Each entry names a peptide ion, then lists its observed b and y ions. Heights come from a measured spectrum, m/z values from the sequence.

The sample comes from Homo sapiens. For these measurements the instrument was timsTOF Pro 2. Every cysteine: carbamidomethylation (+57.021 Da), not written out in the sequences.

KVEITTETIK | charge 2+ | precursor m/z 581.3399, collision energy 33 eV
<peak mz="357.213" i="78"/> (b3),
<peak mz="361.245" i="74"/> (y3),
<peak mz="490.287" i="52"/> (y4),
<peak mz="571.345" i="17"/> (b5),
<peak mz="591.335" i="50"/> (y5),
<peak mz="692.383" i="68"/> (y6),
<peak mz="801.435" i="56"/> (b7),
<peak mz="805.467" i="52"/> (y7),
<peak mz="902.483" i="34"/> (b8),
<peak mz="934.509" i="60"/> (y8),
<peak mz="1033.578" i="100"/> (y9)

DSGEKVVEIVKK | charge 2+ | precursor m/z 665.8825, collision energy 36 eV
<peak mz="487.360" i="82"/> (y4),
<peak mz="616.294" i="100"/> (b6),
<peak mz="616.403" i="42"/> (y5),
<peak mz="715.362" i="84"/> (b7),
<peak mz="715.471" i="43"/> (y6),
<peak mz="814.540" i="63"/> (y7),
<peak mz="957.489" i="47"/> (b9),
<peak mz="1056.557" i="24"/> (b10)

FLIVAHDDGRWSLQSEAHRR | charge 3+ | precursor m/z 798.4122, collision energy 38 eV
<peak mz="261.160" i="11"/> (b2),
<peak mz="270.162" i="12"/> (y4 2+),
<peak mz="374.244" i="9"/> (b3),
<peak mz="468.279" i="12"/> (y3),
<peak mz="473.312" i="13"/> (b4),
<peak mz="539.316" i="8"/> (y4),
<peak mz="542.286" i="16"/> (y9 2+),
<peak mz="544.349" i="13"/> (b5),
<peak mz="681.408" i="9"/> (b6),
<peak mz="741.887" i="13"/> (y12 2+),
<peak mz="755.391" i="5"/> (y6),
<peak mz="755.894" i="11"/> (b13 2+),
<peak mz="796.435" i="16"/> (b7),
<peak mz="799.401" i="100"/> (y13 2+),
<peak mz="819.923" i="5"/> (b14 2+),
<peak mz="856.914" i="22"/> (y14 2+),
<peak mz="911.462" i="5"/> (b8),
<peak mz="925.444" i="13"/> (y15 2+),
<peak mz="927.960" i="10"/> (b16 2+),
<peak mz="960.962" i="12"/> (y16 2+),
<peak mz="968.484" i="5"/> (b9),
<peak mz="1010.496" i="15"/> (y17 2+),
<peak mz="1032.008" i="5"/> (b18 2+),
<peak mz="1067.038" i="12"/> (y18 2+),
<peak mz="1083.565" i="1"/> (y9),
<peak mz="1110.059" i="9"/> (b19 2+),
<peak mz="1124.585" i="4"/> (b10),
<peak mz="1397.696" i="7"/> (b12)

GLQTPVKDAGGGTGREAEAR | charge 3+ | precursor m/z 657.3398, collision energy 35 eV
<peak mz="400.219" i="54"/> (b4),
<peak mz="566.279" i="42"/> (y12 2+),
<peak mz="687.840" i="50"/> (y14 2+),
<peak mz="785.900" i="100"/> (y16 2+),
<peak mz="836.424" i="62"/> (y17 2+),
<peak mz="900.453" i="35"/> (y18 2+),
<peak mz="1081.564" i="26"/> (b12)

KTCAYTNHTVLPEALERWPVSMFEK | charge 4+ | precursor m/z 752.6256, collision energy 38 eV
<peak mz="488.719" i="9"/> (b8 2+),
<peak mz="539.243" i="100"/> (b9 2+),
<peak mz="588.777" i="71"/> (b10 2+),
<peak mz="645.319" i="76"/> (b11 2+),
<peak mz="740.365" i="67"/> (y6),
<peak mz="811.406" i="61"/> (y13 2+),
<peak mz="839.372" i="72"/> (b7),
<peak mz="859.932" i="44"/> (y14 2+),
<peak mz="916.474" i="90"/> (y15 2+),
<peak mz="966.008" i="67"/> (y16 2+),
<peak mz="976.431" i="56"/> (b8),
<peak mz="1085.062" i="70"/> (y18 2+),
<peak mz="1492.762" i="40"/> (y12)

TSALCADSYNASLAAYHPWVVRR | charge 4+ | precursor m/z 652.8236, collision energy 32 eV
<peak mz="556.809" i="46"/> (y8 2+),
<peak mz="592.328" i="70"/> (y9 2+),
<peak mz="604.276" i="63"/> (b6),
<peak mz="627.846" i="46"/> (y10 2+),
<peak mz="684.388" i="59"/> (y11 2+),
<peak mz="715.436" i="28"/> (y5),
<peak mz="727.904" i="43"/> (y12 2+),
<peak mz="763.423" i="43"/> (y13 2+),
<peak mz="806.335" i="61"/> (b8),
<peak mz="812.489" i="34"/> (y6),
<peak mz="820.444" i="100"/> (y14 2+),
<peak mz="901.976" i="73"/> (y15 2+),
<peak mz="949.548" i="33"/> (y7)

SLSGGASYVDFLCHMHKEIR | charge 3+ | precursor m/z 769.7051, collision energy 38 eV
<peak mz="417.246" i="63"/> (y3),
<peak mz="545.341" i="15"/> (y4),
<peak mz="560.267" i="43"/> (b7),
<peak mz="612.310" i="71"/> (y9 2+),
<peak mz="682.399" i="43"/> (y5),
<peak mz="685.845" i="42"/> (y10 2+),
<peak mz="723.331" i="38"/> (b8),
<peak mz="743.358" i="60"/> (y11 2+),
<peak mz="792.892" i="62"/> (y12 2+),
<peak mz="813.440" i="25"/> (y6),
<peak mz="874.424" i="40"/> (y13 2+),
<peak mz="917.940" i="93"/> (y14 2+),
<peak mz="950.499" i="22"/> (y7),
<peak mz="953.459" i="70"/> (y15 2+),
<peak mz="981.969" i="86"/> (y16 2+),
<peak mz="1010.456" i="52"/> (b18 2+),
<peak mz="1010.480" i="55"/> (y17 2+),
<peak mz="1053.996" i="100"/> (y18 2+),
<peak mz="1110.530" i="41"/> (y8),
<peak mz="1110.538" i="43"/> (y19 2+),
<peak mz="1223.614" i="42"/> (y9),
<peak mz="1485.709" i="60"/> (y11)

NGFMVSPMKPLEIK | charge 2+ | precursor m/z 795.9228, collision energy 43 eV
<peak mz="260.197" i="75"/> (y2),
<peak mz="319.140" i="100"/> (b3),
<peak mz="389.239" i="50"/> (y3),
<peak mz="450.181" i="64"/> (b4),
<peak mz="502.324" i="56"/> (y4),
<peak mz="549.249" i="68"/> (b5),
<peak mz="599.376" i="55"/> (y5),
<peak mz="636.281" i="26"/> (b6),
<peak mz="727.471" i="71"/> (y6),
<peak mz="955.565" i="46"/> (y8),
<peak mz="992.469" i="53"/> (b9),
<peak mz="1042.597" i="52"/> (y9),
<peak mz="1141.665" i="8"/> (y10),
<peak mz="1202.606" i="41"/> (b11),
<peak mz="1272.705" i="28"/> (y11),
<peak mz="1331.649" i="35"/> (b12),
<peak mz="1444.733" i="17"/> (b13)

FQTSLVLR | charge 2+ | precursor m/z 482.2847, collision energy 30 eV
<peak mz="276.134" i="81"/> (b2),
<peak mz="387.271" i="96"/> (y3),
<peak mz="587.388" i="31"/> (y5),
<peak mz="688.435" i="78"/> (y6),
<peak mz="816.494" i="100"/> (y7)

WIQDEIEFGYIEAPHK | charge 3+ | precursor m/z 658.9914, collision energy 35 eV
<peak mz="284.172" i="21"/> (y2),
<peak mz="300.171" i="31"/> (b2),
<peak mz="381.224" i="40"/> (y3),
<peak mz="428.229" i="56"/> (b3),
<peak mz="429.229" i="30"/> (y7 2+),
<peak mz="452.262" i="19"/> (y4),
<peak mz="457.740" i="100"/> (y8 2+),
<peak mz="531.274" i="27"/> (y9 2+),
<peak mz="543.256" i="29"/> (b4),
<peak mz="581.304" i="38"/> (y5),
<peak mz="595.796" i="30"/> (y10 2+),
<peak mz="652.338" i="21"/> (y11 2+),
<peak mz="672.299" i="23"/> (b5),
<peak mz="694.388" i="57"/> (y6),
<peak mz="785.383" i="39"/> (b6),
<peak mz="838.402" i="27"/> (y14 2+),
<peak mz="857.452" i="21"/> (y7),
<peak mz="894.944" i="40"/> (y15 2+),
<peak mz="914.425" i="26"/> (b7),
<peak mz="914.473" i="53"/> (y8),
<peak mz="1061.542" i="32"/> (y9),
<peak mz="1118.515" i="18"/> (b9),
<peak mz="1190.584" i="23"/> (y10),
<peak mz="1303.668" i="13"/> (y11),
<peak mz="1432.711" i="18"/> (y12),
<peak mz="1547.738" i="21"/> (y13)